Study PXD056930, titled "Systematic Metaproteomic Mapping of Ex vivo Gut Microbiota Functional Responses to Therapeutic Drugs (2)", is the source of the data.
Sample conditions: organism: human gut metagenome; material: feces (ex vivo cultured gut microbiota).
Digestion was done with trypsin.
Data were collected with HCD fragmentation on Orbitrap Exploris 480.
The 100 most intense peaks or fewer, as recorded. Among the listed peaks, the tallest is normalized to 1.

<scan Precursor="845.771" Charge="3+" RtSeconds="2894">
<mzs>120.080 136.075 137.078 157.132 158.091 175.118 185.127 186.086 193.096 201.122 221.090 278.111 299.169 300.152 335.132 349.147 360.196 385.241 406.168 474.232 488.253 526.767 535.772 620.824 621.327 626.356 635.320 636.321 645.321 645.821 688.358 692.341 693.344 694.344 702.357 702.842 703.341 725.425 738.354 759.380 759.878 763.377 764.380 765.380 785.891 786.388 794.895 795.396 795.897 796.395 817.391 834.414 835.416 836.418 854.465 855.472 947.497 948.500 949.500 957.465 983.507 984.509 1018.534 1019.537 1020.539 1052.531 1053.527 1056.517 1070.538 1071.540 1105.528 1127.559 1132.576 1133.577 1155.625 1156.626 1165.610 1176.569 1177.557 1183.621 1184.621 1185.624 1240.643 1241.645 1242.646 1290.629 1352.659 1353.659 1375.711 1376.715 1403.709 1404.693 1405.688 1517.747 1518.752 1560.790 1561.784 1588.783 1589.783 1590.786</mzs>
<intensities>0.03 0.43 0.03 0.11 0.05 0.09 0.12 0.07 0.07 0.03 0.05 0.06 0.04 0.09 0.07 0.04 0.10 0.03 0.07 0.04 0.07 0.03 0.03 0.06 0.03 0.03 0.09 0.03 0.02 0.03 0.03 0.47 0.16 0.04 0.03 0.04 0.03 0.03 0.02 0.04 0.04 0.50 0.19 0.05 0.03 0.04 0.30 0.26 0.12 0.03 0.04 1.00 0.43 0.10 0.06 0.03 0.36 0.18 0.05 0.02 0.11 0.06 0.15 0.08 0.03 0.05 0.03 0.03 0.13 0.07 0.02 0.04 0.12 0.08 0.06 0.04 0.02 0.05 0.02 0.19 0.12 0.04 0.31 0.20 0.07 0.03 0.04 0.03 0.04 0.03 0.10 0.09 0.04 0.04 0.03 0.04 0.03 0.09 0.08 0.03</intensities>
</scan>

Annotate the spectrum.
{"175.118": "y1 +R", "360.196": "y3 +GQ", "488.253": "y4 +Q", "635.320": "y5 +F", "692.341": "y6 +G", "763.377": "y7 +A", "834.414": "y8 +A", "947.497": "y9 +I", "1018.534": "y10 +A", "1132.576": "y11 +N", "1352.659": "y13 +GY", "185.127": "b2 +LA", "300.152": "b3 +D", "626.356": "b6 +IGR", "725.425": "b7 +V", "854.465": "b8 +E", "983.507": "b9 +E", "1070.538": "b10 +S", "535.772": "b10++", "1183.621": "b11 +L", "1240.643": "b12 +G", "620.824": "b12++", "1403.709": "b13 +Y", "702.357": "b13++", "1517.747": "b14 +N", "759.380": "b14++", "1588.783": "b15 +A", "794.895": "b15++", "158.091": "y1-NH3", "817.391": "y8-NH3", "1052.531": "b10-H2O", "526.767": "b10-H2O++", "1165.610": "b11-H2O", "785.891": "b15-H2O++", "157.132": "a2", "1155.625": "a11", "1375.711": "a13", "1560.790": "a15", "186.086": "internal NA", "193.096": "internal GY-CO", "201.122": "internal SL", "221.090": "internal GY", "278.111": "internal YN", "299.169": "internal NAI", "335.132": "internal GYN", "349.147": "internal YNA", "406.168": "internal GYNA", "120.080": "Imm-F", "136.075": "Imm-Y", "137.078": "Imm-Y isotope", "621.327": "b12++ isotope", "636.321": "y5 isotope", "693.344": "y6 isotope", "694.344": "y6 2nd isotope", "759.878": "b14++ isotope", "764.380": "y7 isotope", "765.380": "y7 2nd isotope", "786.388": "b15-H2O++ isotope", "795.396": "b15++ isotope", "795.897": "b15++ 2nd isotope", "796.395": "b15++ 3rd isotope", "835.416": "y8 isotope", "836.418": "y8 2nd isotope", "855.472": "b8 isotope", "948.500": "y9 isotope", "949.500": "y9 2nd isotope", "984.509": "b9 isotope", "1019.537": "y10 isotope", "1020.539": "y10 2nd isotope", "1053.527": "b10-H2O isotope", "1071.540": "b10 isotope", "1133.577": "y11 isotope", "1156.626": "a11 isotope", "1184.621": "b11 isotope", "1185.624": "b11 2nd isotope", "1241.645": "b12 isotope", "1242.646": "b12 2nd isotope", "1353.659": "y13 isotope", "1376.715": "a13 isotope", "1518.752": "b14 isotope", "1561.784": "a15 isotope", "1589.783": "b15 isotope", "1590.786": "b15 2nd isotope"}

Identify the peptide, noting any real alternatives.
1. LADIGRVEESLGYNAIAAGFQGQR 0.99

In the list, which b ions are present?
b2, b3, b6, b7, b8, b9, b10, b11, b12, b13, b14 and b15.

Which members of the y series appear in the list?
y1, y3, y4, y5, y6, y7, y8, y9, y10, y11 and y13.

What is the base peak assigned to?
At m/z 834.414 the ion is y8, which denotes the last 8 residues (AAGFQGQR), charge 1+.